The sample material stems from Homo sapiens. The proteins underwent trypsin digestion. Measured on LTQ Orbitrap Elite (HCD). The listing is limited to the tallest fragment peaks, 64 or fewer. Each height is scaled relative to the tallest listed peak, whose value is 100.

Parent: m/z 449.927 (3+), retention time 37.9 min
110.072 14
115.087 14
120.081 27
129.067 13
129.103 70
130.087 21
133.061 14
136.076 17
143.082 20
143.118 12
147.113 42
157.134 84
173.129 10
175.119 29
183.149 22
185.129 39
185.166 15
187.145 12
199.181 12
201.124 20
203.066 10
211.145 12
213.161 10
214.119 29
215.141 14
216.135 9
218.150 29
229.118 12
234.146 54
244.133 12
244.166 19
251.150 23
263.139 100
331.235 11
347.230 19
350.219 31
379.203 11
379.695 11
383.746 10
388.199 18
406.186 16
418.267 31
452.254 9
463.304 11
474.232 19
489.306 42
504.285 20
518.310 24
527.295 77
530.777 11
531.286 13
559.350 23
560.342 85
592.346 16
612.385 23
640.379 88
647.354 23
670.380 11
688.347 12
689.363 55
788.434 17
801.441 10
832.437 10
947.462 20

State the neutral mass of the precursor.
Computed: 1346.759 Da. Method: (m/z − 1.00728) × 3.

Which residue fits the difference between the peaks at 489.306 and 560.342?
Delta = 71.036; match: alanine (A) (residue mass 71.037).

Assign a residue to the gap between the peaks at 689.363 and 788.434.
The match is valine (V): gap 99.071, residue mass 99.068.

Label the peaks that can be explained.
120.081 imm F
129.103 y1-H2O
130.087 y1-NH3
147.113 y1
201.124 y4-NH3++
214.119 internal GGV
216.135 a2
234.146 y2
244.133 b2
347.230 y3
418.267 y4
489.306 y5
504.285 b4
560.342 y6
689.363 b7
788.434 b8

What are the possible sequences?
KDFLAGGVAAAISK
P(correct): 99%

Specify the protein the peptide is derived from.
ADP/ATP translocase 2 (SLC25A5, P05141), residues 10 to 23.